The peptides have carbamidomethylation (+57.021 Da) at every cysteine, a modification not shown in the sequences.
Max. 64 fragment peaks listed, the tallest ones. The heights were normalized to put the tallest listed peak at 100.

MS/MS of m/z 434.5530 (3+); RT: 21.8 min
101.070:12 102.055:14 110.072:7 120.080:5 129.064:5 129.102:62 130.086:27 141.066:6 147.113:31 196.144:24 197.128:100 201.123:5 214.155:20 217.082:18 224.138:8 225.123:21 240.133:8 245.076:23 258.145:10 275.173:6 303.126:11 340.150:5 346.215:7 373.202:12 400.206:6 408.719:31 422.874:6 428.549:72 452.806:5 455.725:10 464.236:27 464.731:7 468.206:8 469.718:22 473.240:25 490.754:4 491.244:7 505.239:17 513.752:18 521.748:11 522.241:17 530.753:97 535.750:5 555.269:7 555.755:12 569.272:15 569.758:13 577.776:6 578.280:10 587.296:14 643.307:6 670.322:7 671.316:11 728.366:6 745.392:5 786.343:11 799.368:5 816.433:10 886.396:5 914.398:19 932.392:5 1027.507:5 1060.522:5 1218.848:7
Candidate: QLDEANREAQK
How sure: secure
Chemical formula: C52H88N18O21 | Theoretical neutral mass: 1300.6371 Da | Precursor mass error: +0.0 ppm | Intensity explained: 67% | From protein: GA-binding protein subunit beta-1 (GABPB1, Q06547) | Neutral mass: 1300.637 Da | Residues whose order the peaks leave open: N6-E8
What each peak is: 101.070 (a1), 102.055 (imm. E), 129.102 (y1-H2O), 130.086 (y1-NH3), 147.113 (y1), 214.155 (a2), 217.082 (DE-CO internal), 224.138 (b2-H2O), 225.123 (b2-NH3), 245.076 (DE internal), 258.145 (y2-NH3), 275.173 (y2), 340.150 (b3-NH3), 346.215 (y3), 373.202 (y6(2+)), 400.206 (y7-NH3(2+)), 408.719 (y7(2+)), 428.549 (parent-H2O(3+)), 464.236 (y8-H2O(2+)), 464.731 (y8-NH3(2+)), 468.206 (b4-H2O), 469.718 (b8-H2O(2+)), 473.240 (y8(2+)), 505.239 (b9-H2O(2+)), 521.748 (y9-H2O(2+)), 522.241 (y9-NH3(2+)), 530.753 (y9(2+)), 569.272 (b10-H2O(2+)), 569.758 (b10-NH3(2+)), 578.280 (b10(2+)), 587.296 (y10(2+)), 728.366 (y6-NH3), 745.392 (y6), 816.433 (y7)

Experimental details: Organism(s): Homo sapiens. Peptides were produced with trypsin as the protease. Acquired with HCD fragmentation.